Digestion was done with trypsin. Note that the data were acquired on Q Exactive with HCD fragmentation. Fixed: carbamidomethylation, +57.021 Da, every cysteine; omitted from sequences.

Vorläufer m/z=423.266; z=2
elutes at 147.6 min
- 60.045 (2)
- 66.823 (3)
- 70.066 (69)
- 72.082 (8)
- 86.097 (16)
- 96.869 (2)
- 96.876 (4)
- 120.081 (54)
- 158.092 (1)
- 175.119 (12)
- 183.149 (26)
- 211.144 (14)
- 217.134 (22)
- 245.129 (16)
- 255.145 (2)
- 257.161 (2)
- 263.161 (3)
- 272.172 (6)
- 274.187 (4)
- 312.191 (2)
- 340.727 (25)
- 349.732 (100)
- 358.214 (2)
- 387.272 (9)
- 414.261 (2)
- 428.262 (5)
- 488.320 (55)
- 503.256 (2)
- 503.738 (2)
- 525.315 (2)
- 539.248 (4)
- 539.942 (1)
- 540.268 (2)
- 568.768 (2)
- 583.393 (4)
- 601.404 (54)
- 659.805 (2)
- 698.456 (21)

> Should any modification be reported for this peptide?
No, nothing to report.

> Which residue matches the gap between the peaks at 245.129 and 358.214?
The gap comes to 113.085. The residue that fits is leucine or isoleucine (L/I), residue mass 113.084.

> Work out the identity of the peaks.
y1 +R at 175.119; y2 +V at 274.187; y3 +L at 387.272; y4 +T at 488.320; y5 +L at 601.404; y6 +P at 698.456; y6++ at 349.732; b2 +FP at 245.129; b3 +L at 358.214; y1-NH3 at 158.092; y2-NH3 at 257.161; y5-H2O at 583.393; y6-H2O++ at 340.727; a2 at 217.134; parent-H2O++ at 414.261; internal PL-CO at 183.149; internal PL at 211.144; internal PLT at 312.191; Imm-P at 70.066; Imm-V at 72.082; Imm-L/I at 86.097; Imm-F at 120.081

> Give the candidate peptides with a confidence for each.
FPLTLVR (99%)

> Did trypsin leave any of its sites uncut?
No, none.

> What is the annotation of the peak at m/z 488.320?
m/z 488.320: y4, the last 4 residues (TLVR), charge 1+.

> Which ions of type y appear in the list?
y1, y2, y3, y4, y5 and y6.

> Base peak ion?
That's y6++ at m/z 349.732, in other words the last 6 residues (PLTLVR), charge 2+.